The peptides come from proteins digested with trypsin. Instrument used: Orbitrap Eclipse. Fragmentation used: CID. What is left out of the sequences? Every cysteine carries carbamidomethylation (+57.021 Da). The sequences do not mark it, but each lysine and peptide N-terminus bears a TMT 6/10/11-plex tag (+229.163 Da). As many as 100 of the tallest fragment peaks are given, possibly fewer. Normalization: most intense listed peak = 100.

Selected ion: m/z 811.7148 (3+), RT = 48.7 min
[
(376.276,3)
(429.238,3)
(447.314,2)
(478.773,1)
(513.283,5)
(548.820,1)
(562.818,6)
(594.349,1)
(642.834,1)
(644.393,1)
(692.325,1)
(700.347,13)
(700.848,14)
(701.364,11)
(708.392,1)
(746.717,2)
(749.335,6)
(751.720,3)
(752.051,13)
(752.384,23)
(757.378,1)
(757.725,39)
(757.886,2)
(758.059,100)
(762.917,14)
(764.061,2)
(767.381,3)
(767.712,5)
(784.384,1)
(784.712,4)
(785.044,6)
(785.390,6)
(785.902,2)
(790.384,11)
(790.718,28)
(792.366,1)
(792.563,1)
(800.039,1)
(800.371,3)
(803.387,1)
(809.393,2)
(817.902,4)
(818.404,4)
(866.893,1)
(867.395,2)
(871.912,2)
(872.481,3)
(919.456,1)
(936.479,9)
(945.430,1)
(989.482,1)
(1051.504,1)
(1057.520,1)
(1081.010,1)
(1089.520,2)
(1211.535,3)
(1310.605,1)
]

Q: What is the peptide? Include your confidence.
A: ELNDRVS[Phospho]VCDNNNM[Oxidation]AK [99%]

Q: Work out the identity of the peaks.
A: y1 at 376.276, y2 at 447.314, y3 at 594.349, y4 at 708.392, y6 at 936.479, y7 at 1051.504, y8 at 1211.535, y9 at 1310.605, y12^2 at 866.893, b4 at 701.364, b5^2 at 429.238, b6^2 at 478.773, b10^2 at 749.335, y4-CH4SO at 644.393, y6-CH4SO at 872.481, y6-NH3 at 919.456, y12-H3PO4^2 at 817.902, b7-H3PO4^2 at 513.283, b8-H3PO4^2 at 562.818, b9-H3PO4^2 at 642.834, b10-H3PO4^2 at 700.347, parent-CH4SO^3 at 790.384, b10-H3PO4^2 isotope at 700.848, parent-CH4SO^3 isotope at 790.718, y12-H3PO4^2 isotope at 818.404, y12^2 isotope at 867.395

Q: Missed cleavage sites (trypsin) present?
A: Total missed: 1 (after R5).